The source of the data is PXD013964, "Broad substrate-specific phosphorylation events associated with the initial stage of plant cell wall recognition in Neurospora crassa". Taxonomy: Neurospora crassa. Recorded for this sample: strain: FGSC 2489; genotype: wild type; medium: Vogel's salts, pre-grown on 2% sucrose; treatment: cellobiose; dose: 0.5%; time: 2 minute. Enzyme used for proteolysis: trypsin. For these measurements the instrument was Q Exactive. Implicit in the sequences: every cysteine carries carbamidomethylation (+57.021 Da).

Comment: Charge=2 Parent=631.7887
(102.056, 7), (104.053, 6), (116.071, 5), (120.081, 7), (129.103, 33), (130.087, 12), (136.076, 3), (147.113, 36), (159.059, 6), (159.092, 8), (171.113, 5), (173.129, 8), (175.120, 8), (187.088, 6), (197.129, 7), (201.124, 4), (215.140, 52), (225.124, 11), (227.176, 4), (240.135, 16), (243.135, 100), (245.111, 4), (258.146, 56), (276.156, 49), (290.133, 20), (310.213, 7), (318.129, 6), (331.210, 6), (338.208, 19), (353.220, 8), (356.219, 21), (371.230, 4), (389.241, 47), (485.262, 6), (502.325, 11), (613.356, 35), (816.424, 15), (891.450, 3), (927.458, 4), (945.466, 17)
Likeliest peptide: MWEGEAVEVGR 0.90
Formula: C54H83N15O18S; Monoisotopic mass: 1261.5761 Da; Precursor error: -10.5 ppm; Backbone bonds with an ion: 4 of 10; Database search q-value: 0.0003; Protein: Glutamate 5-kinase (pro-4, Q7RYM2); Organism: Neurospora crassa; Measured neutral mass: 1261.563 Da; Residues whose order the peaks leave open: M1-W2, G4-E8, V9-G10
Peaks accounted for: 175.120 y1 | 331.210 y3 | 816.424 y8 | 945.466 y9 | 318.129 b2 | 927.458 y9-H2O | 290.133 a2 | 102.056 immonium E | 104.053 immonium M | 159.092 immonium W